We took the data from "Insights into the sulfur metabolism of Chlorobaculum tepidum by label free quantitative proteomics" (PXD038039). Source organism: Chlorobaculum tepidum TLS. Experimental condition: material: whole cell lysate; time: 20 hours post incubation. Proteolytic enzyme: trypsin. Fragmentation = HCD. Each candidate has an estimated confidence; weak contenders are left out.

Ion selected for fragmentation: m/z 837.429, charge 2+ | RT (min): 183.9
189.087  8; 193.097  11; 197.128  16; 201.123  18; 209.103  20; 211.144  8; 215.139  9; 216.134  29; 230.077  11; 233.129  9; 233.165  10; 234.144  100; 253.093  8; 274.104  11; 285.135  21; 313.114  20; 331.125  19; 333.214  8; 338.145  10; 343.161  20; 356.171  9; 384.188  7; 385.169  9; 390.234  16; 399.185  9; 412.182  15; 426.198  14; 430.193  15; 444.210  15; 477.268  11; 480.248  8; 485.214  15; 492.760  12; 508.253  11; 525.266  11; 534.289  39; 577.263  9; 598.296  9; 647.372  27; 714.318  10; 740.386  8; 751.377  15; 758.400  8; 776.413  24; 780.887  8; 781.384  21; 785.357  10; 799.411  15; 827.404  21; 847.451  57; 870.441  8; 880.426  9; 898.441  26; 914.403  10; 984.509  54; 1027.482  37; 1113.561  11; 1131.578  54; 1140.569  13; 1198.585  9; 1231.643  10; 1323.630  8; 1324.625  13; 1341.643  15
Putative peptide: IGGDTVFHAELGSGVSK, 0.99
Modifications: none
Elemental formula: C73H116N20O25
Calculated mass: 1672.8420 Da
Intensity explained: 74%
Bonds covered: 13 of 16
Specificity: one end was not made by the enzyme
Order not fixed by the main ion series: G2-D4, S16-K17
Fragment assignments: 234.14 y2; 333.21 y3; 390.23 y4; 477.27 y5; 534.29 y6; 647.37 y7; 776.41 y8; 847.45 y9; 984.51 y10; 492.76 y10++; 1131.58 y11; 780.89 y16++; 343.16 b4; 444.21 b5; 827.40 b8; 898.44 b9; 1027.48 b10; 1140.57 b11; 1341.64 b14; 216.13 y2-H2O; 758.40 y8-H2O; 1113.56 y11-H2O; 426.20 b5-H2O; 525.27 b6-H2O; 880.43 b9-H2O; 1323.63 b14-H2O; 799.41 a8; 870.44 a9; 201.12 TV internal; 209.10 HA internal; 230.08 GGD internal; 274.10 GDT internal; 285.14 FH internal; 331.13 GGDT internal; 338.15 HAE internal; 356.17 FHA internal; 485.21 FHAE internal; 1324.63 b14-H2O M+1